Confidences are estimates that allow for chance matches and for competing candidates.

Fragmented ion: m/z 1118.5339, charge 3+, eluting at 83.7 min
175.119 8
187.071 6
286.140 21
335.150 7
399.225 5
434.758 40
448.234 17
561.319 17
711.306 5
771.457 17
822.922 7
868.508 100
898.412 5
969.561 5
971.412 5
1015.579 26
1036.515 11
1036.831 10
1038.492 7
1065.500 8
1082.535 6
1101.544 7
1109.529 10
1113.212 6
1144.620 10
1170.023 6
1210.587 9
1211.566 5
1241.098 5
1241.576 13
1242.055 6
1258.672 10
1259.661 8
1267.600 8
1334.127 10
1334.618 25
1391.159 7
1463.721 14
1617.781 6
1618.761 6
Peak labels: 868.508 is y_7 | 434.758 is y_7 2+ | 1015.579 is y_8 | 286.140 is b_3 | 561.319 is y_4 | 448.234 is y_3 | 771.457 is y_6 | 1463.721 is b_14 | 1144.620 is y_9 | 1109.529 is b_10 | 1258.672 is y_10 | 1210.587 is b_11 | 1267.600 is b_12 | 175.119 is y_1 | 335.150 is y_2 | 1038.492 is b_9 | 1170.023 is b_21 2+ | 187.071 is b_2 | 399.225 is b_4
Candidate: GEVIPEHEFATGPVC(+57.02)LDDENEFPPIILC(+57.02)R - 99%
Modifications: carbamidomethylation on C15 and carbamidomethylation on C28
Chemical formula: C148H225N37O48S2
Monoisotopic mass: 3352.5744 Da
Precursor error: +1.6 ppm
Bonds covered: 17 of 28
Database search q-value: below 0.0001
Source protein: WD repeat domain phosphoinositide-interacting protein 1 (Wipi1, Q8R3E3)
Position in protein: 408-436
Precursor neutral mass: 3352.580 Da
Order not shown by the fragments: G1-E2, P5-F9, P13-V14, C15-E19, P24-I25

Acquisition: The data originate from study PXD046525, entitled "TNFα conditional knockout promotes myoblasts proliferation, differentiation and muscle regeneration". Sample species: Mus musculus. Digestion of the proteins employed trypsin. Fragmentation: HCD; instrument: Orbitrap Exploris 480.